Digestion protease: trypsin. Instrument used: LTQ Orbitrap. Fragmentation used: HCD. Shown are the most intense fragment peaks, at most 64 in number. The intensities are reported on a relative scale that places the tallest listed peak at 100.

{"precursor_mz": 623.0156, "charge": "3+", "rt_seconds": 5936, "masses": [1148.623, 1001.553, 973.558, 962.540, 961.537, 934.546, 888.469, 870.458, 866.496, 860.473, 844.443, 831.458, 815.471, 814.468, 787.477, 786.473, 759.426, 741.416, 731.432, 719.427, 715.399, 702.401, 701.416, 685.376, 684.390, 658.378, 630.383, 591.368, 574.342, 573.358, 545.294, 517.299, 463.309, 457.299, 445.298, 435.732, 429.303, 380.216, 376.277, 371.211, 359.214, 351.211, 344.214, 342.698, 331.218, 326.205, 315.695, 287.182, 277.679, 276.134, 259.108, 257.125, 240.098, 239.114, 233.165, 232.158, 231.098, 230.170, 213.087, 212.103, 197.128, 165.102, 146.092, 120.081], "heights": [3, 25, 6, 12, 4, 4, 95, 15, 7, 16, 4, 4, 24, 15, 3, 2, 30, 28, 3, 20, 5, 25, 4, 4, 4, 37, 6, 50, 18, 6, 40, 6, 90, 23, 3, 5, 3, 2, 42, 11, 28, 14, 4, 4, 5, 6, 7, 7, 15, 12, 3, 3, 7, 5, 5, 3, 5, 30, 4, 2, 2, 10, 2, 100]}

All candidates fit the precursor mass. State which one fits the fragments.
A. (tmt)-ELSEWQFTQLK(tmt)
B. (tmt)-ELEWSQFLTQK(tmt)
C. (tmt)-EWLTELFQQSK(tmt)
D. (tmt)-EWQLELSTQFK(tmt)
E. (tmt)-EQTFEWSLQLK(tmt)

C.

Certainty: near certain
Ion assignments:
  120.081 imm(F)
  213.087 int TE-H2O
  230.170 intact tag
  231.098 int TE
  232.158 y2(2+)
  257.125 int QQ
  276.134 int FQ
  287.182 y3-H2O(2+)
  331.218 a1
  351.211 y4-H2O(2+)
  359.214 b1
  376.277 y1
  445.298 y2-H2O
  463.309 y2
  517.299 a2
  545.294 b2
  573.358 y3-H2O
  574.342 y3-NH3
  591.368 y3
  630.383 a3
  658.378 b3
  701.416 y4-H2O
  702.401 y4-NH3
  719.427 y4
  731.432 a4
  741.416 b4-H2O
  759.426 b4
  860.473 a5
  866.496 y5
  870.458 b5-H2O
  888.469 b5
  973.558 a6
  1001.553 b6
  1148.623 b7